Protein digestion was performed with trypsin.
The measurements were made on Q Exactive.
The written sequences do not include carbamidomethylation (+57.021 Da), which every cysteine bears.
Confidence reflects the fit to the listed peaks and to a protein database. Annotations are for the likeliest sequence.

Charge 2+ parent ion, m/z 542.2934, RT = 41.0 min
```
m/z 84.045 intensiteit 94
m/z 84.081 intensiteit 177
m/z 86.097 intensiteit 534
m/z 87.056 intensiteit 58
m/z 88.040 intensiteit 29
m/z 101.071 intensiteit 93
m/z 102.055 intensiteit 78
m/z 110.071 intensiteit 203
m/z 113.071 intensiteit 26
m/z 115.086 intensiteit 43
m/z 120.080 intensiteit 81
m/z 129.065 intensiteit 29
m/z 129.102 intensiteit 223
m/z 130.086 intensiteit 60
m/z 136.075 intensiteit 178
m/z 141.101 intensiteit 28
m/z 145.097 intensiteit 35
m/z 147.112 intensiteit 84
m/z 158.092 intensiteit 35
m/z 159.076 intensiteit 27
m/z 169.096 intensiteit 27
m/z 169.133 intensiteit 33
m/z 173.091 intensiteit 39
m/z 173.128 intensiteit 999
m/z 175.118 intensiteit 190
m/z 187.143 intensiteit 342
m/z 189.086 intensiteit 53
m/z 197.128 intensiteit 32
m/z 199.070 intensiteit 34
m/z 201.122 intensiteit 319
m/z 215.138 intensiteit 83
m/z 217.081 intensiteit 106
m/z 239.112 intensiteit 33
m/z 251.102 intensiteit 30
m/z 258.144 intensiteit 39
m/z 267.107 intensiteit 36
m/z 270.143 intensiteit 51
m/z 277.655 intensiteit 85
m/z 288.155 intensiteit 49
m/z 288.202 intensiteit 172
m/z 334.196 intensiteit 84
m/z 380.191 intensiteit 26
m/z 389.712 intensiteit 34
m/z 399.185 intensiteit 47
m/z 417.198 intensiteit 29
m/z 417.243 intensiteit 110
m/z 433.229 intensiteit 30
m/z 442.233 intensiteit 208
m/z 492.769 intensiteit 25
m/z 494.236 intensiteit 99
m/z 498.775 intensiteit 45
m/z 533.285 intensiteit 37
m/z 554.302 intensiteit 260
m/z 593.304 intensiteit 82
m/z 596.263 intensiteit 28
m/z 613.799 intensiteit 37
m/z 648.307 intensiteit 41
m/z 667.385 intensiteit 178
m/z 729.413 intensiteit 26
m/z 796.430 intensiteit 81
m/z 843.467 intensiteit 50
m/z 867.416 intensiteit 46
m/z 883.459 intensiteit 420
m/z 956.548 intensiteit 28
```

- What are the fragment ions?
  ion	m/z
y1 +R	175.118
y2 +L	288.202
y3 +E	417.243
y4 +H	554.302
y4^2	277.655
y5 +L	667.385
y5^2	334.196
y6 +E	796.430
y7 +S	883.459
y7^2	442.233
y8^2 +L	498.775
b2 +SL	201.122
b3 +S	288.155
b4 +E	417.198
y1-NH3	158.092
y6-H2O^2	389.712
y7-H2O^2	433.229
b3-H2O	270.143
b4-H2O	399.185
a2	173.128
precursor-H2O^2	533.285
internal SE-CO	189.086
internal SE-H2O	199.070
internal SE	217.081
internal HE-CO	239.112
internal HE	267.107
internal ELH	380.191
imm(E-H2O)	84.045
imm(L/I)	86.097
imm(E)	102.055
imm(H)	110.071

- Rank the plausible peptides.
  SLSELHELR, 0.99

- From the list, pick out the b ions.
  b2, b3 and b4.

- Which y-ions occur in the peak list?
  y1, y2, y3, y4, y5, y6, y7 and y8.